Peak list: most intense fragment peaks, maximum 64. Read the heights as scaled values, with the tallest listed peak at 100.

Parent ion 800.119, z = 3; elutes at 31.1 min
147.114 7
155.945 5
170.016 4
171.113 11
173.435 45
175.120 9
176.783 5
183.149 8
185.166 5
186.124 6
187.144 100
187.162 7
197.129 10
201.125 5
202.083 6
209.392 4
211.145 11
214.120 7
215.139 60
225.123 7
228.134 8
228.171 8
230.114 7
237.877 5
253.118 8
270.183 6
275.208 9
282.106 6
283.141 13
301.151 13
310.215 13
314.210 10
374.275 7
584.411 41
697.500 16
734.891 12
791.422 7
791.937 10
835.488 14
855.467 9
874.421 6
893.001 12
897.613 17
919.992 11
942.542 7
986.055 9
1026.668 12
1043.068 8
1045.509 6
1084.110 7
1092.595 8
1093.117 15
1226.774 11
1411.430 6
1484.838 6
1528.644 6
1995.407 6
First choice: TIVNSVN[Deamidated]GKEESLESILPIVKK (0.99)
Mods: deamidation on N7; Monoisotopic mass: 2397.3367 Da; Share of listed intensity explained: 66%; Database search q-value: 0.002; From protein: Methionine synthase (CD630_35960, Q181J6); Order not fixed by the main ion series: T1-I2, G8-K9, S12-L13, S15-I16, P18-I19
Labelled peaks:
ion	m/z
y1	147.114
int LP-CO	183.149
int GK	186.124
a2	187.144
b2-H2O	197.129
int SL	201.125
int NS	202.083
int LP	211.145
int VN	214.120
b2	215.139
int VK	228.171
y2	275.208
int VNS-H2O	283.141
int VNS	301.151
int PIV	310.215
b3	314.210
y3	374.275
y5	584.411
y6	697.500
y15++	835.488
y16++	893.001
y8	897.613
y17++	942.542
y18++	986.055
y9	1026.668
y19++	1043.068
y20-NH3++	1084.110
y20++	1092.595
y11	1226.774
y13	1484.838

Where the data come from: The biological source of the sample is Clostridioides difficile 630. Proteins were digested with trypsin. MS instrument: Orbitrap Fusion | fragmentation: HCD.